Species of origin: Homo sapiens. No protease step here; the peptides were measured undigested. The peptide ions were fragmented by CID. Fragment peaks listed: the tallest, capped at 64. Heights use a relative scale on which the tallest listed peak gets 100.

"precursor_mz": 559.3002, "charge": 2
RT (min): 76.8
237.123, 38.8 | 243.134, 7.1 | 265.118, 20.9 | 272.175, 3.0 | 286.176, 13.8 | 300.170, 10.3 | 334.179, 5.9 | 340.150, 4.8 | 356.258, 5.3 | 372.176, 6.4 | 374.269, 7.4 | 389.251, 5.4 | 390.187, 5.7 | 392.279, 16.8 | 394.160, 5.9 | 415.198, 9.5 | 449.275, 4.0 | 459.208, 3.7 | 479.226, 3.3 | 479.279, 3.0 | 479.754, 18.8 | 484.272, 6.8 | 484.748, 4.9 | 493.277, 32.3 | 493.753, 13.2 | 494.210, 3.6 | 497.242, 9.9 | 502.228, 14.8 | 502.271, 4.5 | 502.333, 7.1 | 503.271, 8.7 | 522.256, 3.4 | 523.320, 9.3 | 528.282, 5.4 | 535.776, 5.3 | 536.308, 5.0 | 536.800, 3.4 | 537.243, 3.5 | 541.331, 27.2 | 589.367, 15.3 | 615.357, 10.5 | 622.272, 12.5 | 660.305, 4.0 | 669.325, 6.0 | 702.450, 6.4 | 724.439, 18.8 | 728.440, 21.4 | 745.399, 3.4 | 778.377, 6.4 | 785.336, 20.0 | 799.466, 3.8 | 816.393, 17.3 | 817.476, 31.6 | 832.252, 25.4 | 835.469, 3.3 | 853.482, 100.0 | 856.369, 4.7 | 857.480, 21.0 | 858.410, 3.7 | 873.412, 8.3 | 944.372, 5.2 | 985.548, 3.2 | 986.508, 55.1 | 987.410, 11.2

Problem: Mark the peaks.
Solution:
237.123 a2
265.118 b2
394.160 b3
449.275 y4
484.748 b8-H2O(2+)
493.753 b8(2+)
522.256 b4
669.325 b5
724.439 y6
816.393 b6
835.469 y7-H2O
853.482 y7
873.412 b7
986.508 b8

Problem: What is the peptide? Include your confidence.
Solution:
1. TYEKFFGLL [secure]
Further peaks fit a co-eluting peptide: SEIEYYAML/2 at m/z 559.76, with y3 334.179, b4 459.208, y4 497.242, b5 622.272, y5 660.305, b6 785.336, b7 856.369, b8 987.410